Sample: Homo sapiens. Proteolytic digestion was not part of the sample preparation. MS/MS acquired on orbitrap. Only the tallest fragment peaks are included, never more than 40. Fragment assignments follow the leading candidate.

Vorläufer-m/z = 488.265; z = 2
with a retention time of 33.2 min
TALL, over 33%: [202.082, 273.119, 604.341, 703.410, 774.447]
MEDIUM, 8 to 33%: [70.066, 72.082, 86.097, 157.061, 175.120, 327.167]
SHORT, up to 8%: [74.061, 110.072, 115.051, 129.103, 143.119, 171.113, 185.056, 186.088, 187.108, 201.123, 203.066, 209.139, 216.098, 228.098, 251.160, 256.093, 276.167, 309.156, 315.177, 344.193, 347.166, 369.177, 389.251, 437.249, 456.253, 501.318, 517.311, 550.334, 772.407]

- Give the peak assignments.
  604.341 is y5, 202.082 is b2, 774.447 is y7, 703.410 is y6, 273.119 is b3, 86.097 is imm L/I, 175.120 is y1, 72.082 is imm V, 517.311 is y4, 185.056 is b2-NH3, 74.061 is imm T, 143.119 is internal-AV-CO, 276.167 is y2, 256.093 is b3-NH3, 389.251 is y3, 216.098 is internal-SQ, 171.113 is internal-AV, 187.108 is internal-VS, 186.088 is internal-NA

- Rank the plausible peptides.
  SNAVSQITR (firm)

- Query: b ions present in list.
  b2 and b3.